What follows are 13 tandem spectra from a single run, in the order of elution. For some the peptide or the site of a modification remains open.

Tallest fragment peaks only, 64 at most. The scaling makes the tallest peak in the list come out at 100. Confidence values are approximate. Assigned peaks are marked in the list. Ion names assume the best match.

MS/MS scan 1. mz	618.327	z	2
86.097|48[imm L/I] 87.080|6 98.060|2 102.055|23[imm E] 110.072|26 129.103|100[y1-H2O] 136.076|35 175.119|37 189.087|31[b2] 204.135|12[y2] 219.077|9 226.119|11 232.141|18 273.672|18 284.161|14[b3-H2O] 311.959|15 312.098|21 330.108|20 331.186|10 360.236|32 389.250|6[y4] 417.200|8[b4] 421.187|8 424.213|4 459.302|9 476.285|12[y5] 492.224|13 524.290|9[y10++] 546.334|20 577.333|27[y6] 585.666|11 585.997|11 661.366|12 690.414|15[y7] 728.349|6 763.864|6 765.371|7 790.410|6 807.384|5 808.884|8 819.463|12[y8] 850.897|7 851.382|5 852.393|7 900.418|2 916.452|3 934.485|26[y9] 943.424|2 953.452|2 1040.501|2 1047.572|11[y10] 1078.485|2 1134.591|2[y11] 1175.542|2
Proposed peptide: TSLDEITSGKGK (confidence 0.99)

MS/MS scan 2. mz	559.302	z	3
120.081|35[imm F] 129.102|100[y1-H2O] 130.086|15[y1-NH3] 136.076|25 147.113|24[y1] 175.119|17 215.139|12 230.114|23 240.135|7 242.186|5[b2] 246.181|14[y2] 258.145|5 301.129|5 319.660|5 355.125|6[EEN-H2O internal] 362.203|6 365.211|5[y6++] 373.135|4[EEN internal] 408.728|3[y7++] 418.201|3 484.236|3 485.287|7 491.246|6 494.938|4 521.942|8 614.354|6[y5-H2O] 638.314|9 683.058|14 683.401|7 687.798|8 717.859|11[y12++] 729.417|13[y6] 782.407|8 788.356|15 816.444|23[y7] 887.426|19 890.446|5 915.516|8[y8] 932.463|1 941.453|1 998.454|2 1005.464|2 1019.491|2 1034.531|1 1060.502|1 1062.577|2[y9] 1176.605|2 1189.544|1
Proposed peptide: IKEENFVSPKEEVK (confidence 0.99)

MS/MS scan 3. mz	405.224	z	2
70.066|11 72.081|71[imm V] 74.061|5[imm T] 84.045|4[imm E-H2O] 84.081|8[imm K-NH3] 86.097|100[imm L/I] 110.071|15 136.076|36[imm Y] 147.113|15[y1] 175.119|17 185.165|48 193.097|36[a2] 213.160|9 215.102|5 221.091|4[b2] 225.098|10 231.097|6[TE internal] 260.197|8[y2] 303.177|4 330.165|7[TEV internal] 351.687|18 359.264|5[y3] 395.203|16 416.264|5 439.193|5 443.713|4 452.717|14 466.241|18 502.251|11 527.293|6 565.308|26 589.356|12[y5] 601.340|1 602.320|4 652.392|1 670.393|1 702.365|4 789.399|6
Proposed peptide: GYTEVLK (confidence 0.90)
Probable second peptide in the scan: LVVDSHVQYR (3+), giving y1 175.119, b2 213.160, y3 466.241, y4 565.308, y5 702.365, y6 789.399

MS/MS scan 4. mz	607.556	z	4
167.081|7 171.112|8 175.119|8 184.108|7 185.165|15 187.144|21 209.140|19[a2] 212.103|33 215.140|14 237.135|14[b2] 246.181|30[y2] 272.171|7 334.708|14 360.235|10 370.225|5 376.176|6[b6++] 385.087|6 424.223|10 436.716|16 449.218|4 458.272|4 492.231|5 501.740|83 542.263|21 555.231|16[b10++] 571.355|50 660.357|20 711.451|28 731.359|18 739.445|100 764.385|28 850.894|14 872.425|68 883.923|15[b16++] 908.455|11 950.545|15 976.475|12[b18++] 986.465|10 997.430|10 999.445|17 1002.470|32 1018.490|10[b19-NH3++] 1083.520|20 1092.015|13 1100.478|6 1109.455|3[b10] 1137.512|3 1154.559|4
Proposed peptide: HVDRNEGGEDVGRFVVQGTEVK (confidence 0.90)

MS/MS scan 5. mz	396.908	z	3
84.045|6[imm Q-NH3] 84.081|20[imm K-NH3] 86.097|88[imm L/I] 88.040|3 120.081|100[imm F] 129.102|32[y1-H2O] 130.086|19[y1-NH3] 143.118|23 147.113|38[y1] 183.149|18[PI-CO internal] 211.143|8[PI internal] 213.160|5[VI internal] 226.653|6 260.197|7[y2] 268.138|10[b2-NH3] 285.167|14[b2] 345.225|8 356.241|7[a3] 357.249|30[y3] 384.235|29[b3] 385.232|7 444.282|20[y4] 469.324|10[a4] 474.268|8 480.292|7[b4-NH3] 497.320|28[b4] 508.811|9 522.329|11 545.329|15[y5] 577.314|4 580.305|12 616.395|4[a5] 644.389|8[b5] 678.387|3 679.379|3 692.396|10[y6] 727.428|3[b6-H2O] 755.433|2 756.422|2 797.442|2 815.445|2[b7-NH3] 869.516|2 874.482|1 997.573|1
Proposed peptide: QRVIFTSPIK (confidence 0.99)

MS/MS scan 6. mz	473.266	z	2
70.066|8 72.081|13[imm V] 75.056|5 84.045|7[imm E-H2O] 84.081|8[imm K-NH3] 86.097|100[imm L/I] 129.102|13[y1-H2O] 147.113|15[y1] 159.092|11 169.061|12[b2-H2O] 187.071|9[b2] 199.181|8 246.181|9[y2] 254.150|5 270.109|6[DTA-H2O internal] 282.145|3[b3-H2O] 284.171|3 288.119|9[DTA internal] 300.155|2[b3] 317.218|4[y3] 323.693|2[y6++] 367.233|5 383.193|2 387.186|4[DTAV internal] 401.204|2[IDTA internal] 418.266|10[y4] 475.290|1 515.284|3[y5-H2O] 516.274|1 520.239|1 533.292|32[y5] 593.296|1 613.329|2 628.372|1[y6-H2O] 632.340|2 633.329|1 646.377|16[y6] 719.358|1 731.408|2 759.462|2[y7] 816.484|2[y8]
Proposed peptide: EGLIDTAVK (confidence 0.99)

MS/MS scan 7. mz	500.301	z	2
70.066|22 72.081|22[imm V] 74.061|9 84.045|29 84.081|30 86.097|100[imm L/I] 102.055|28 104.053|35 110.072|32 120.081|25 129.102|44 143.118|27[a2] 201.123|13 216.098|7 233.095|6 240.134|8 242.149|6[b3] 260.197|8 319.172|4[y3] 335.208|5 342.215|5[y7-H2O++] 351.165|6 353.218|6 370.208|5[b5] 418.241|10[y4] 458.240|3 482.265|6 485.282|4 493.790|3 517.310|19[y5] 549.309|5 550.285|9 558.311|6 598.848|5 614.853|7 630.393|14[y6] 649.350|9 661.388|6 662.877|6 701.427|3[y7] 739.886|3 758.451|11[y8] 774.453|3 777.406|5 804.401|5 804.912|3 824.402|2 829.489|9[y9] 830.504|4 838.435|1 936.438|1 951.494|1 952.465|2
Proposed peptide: GLAGAIVVSGR (confidence 0.99)

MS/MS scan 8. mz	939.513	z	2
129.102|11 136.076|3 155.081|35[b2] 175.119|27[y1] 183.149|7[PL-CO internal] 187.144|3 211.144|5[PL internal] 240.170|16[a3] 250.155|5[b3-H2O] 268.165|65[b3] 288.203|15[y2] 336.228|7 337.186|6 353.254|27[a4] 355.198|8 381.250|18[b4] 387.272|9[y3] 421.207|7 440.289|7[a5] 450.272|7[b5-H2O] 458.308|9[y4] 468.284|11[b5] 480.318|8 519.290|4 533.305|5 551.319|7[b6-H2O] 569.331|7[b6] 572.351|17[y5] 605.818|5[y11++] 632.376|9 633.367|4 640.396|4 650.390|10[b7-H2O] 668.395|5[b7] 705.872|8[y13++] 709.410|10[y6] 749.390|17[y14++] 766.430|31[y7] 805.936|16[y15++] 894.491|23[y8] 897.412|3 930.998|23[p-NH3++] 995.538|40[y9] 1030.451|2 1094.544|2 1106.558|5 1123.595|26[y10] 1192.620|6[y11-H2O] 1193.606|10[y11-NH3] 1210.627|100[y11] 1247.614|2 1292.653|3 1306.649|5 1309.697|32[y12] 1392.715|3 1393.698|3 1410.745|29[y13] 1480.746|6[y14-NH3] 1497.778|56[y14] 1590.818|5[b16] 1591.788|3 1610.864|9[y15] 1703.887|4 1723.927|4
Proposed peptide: GPLLSTVSQTQGHNAVLR (confidence 0.99)

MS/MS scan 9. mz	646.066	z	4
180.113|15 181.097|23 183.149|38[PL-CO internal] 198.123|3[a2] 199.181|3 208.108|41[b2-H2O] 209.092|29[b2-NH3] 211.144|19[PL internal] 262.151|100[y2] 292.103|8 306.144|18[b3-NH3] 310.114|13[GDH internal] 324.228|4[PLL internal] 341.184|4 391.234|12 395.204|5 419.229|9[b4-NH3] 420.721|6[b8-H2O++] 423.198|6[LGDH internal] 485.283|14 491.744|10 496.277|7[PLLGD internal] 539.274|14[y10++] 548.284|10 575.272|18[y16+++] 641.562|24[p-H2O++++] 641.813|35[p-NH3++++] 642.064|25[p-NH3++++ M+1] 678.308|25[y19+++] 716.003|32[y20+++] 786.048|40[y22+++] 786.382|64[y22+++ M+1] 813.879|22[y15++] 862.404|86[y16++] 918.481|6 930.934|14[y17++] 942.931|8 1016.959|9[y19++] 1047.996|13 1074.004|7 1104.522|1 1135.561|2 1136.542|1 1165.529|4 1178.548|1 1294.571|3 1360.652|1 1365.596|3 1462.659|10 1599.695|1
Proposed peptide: QPPLLGDHPAEYGEGRGFPSVDSR (confidence 0.90)

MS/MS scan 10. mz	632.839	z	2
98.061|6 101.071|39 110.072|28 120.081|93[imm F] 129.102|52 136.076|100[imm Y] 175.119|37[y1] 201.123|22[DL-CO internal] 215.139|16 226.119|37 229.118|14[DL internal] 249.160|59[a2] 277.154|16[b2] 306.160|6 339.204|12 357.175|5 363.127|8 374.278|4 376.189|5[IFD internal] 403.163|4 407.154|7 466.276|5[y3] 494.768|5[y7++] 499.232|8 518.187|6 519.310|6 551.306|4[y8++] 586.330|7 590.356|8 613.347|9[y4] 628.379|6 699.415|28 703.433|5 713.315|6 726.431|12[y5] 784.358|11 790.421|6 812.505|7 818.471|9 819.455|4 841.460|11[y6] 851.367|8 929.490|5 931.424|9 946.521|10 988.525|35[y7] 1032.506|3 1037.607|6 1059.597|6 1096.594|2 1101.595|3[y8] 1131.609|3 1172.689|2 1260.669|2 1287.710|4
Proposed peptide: YIFDLFYKR (confidence 0.99)

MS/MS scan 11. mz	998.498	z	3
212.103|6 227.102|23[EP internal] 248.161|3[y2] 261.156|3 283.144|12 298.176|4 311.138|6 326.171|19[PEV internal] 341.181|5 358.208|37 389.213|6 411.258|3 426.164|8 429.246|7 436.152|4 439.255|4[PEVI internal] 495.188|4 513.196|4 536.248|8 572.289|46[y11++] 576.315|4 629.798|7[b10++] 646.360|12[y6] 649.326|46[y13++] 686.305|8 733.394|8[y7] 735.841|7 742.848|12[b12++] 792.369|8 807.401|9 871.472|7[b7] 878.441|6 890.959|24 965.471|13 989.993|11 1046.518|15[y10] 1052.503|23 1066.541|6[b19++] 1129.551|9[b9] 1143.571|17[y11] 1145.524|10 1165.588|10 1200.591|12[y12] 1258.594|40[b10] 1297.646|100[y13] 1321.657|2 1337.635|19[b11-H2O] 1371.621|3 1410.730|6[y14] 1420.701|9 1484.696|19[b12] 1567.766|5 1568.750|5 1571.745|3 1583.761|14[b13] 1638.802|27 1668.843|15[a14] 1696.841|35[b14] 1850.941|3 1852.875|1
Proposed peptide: IPRFEEVEEEPEVIPGPPSESPGMLTK (confidence 0.99)
Probable second peptide in the scan: YFDSFGDLSSASAIM(ox)GNAK (2+), giving b2 311.138, y4 389.213, b3 426.164, b4 513.196, y5 536.248, y8 807.401, y9 878.441, y10 965.471, y11 1052.503, y12 1165.588, y16 1571.745

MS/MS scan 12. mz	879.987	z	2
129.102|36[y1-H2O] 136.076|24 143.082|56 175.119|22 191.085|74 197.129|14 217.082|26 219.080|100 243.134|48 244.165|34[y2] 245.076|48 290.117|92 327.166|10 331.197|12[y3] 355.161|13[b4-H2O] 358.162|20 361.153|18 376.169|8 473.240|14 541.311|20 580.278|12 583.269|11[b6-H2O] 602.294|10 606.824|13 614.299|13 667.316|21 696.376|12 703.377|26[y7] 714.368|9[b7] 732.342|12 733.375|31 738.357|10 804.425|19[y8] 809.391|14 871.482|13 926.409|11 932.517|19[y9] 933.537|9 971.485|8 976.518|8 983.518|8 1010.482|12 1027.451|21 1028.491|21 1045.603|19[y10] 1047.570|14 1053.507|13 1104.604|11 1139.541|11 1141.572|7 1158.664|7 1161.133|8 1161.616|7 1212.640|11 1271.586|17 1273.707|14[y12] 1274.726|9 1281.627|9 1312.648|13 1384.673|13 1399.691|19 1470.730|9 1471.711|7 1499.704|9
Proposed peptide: EGSVLDILKTPGFASPK (confidence 0.90)
Probable second peptide in the scan: SMAASGNLGHTPFLDEL (2+), giving b2 219.080, b3 290.117, b4 361.153, y3 376.169, y6 733.375, b10 926.409, y8 971.485, b13 1271.586, y12 1312.648, b14 1384.673, y13 1399.691

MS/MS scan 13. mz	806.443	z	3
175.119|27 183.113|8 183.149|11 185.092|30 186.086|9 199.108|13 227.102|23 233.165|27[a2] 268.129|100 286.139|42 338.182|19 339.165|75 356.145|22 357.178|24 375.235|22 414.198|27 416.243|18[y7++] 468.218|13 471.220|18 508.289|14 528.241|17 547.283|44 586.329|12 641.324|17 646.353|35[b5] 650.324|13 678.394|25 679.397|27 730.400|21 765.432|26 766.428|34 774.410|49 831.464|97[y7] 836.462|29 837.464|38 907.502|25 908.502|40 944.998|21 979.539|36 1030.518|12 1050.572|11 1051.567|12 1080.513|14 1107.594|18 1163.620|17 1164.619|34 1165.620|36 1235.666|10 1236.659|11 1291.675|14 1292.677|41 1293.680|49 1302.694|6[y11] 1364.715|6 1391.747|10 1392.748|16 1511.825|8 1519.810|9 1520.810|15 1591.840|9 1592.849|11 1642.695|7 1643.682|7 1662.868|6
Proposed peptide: FLKEQIKLDEGWVPLETMIK (confidence 0.60); alternatively anything else (confidence 0.40)

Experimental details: Sample organism: Mus musculus. Experimental condition: material: nuclear extract; extract: GFP-trap immunoprecipitate. For digestion, trypsin was used. Run on Q Exactive HF-X, fragmented with HCD.